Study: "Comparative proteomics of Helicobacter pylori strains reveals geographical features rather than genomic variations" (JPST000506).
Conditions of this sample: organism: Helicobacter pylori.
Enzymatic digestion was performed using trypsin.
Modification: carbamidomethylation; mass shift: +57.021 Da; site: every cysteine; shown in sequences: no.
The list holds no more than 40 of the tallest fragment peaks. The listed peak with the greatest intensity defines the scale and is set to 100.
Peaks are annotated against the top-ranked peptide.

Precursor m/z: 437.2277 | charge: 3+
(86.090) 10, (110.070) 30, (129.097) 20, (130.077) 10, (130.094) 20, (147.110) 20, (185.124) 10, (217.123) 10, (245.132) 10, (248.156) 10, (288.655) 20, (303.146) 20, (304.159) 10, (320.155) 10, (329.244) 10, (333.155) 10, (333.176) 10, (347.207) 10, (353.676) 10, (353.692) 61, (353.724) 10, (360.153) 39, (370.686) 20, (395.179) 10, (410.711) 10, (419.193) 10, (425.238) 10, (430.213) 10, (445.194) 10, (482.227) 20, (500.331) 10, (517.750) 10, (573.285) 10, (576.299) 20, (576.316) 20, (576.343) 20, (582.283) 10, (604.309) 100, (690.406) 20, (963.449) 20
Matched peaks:
110.070 imm. H
248.156 y2
303.146 b2-NH3
353.692 y6²⁺
360.153 int(PFD)
482.227 b7²⁺
573.285 b9-H2O²⁺
582.283 b9²⁺
604.309 b4
963.449 b7
Ranked matches:
1. YRFHPFDVTK (confidence 90%)
Modified residues: none
Elemental formula: C63H88N16O15
Taxon: Helicobacter pylori
Neutral mass: 1308.661 Da